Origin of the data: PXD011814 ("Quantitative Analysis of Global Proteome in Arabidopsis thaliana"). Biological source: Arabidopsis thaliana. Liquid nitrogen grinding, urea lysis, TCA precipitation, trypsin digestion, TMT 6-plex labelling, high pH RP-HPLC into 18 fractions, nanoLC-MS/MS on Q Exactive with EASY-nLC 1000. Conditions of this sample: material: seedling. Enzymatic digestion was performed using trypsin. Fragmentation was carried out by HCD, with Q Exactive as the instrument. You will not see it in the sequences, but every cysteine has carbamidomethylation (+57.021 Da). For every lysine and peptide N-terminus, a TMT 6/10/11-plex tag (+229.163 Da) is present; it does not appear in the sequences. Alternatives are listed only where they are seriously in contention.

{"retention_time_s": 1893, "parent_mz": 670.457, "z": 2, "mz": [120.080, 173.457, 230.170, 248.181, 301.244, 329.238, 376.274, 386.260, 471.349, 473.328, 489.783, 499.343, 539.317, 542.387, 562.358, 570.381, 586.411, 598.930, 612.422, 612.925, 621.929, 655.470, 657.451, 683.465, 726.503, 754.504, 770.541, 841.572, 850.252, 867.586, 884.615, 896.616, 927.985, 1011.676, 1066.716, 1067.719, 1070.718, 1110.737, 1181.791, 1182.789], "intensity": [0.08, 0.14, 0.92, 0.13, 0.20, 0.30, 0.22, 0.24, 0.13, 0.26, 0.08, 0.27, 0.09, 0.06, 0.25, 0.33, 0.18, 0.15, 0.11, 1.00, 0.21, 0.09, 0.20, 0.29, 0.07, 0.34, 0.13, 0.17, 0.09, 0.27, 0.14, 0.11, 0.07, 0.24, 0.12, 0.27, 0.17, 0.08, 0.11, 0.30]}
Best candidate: VGLALALKP
Estimated probability: 0.50
Other possibilities: VGIALALKP [0.50]
Neutral mass: 1338.899 Da
Ion assignments (top candidate): 230.170 -> tag ion; 301.244 -> a1; 329.238 -> b1; 386.260 -> b2; 471.349 -> a3; 473.328 -> y2; 499.343 -> b3; 542.387 -> a4; 570.381 -> b4; 586.411 -> y3; 612.925 -> b8++; 655.470 -> a5; 657.451 -> y4; 683.465 -> b5; 726.503 -> a6; 754.504 -> b6; 841.572 -> y6; 867.586 -> b7; 1011.676 -> y8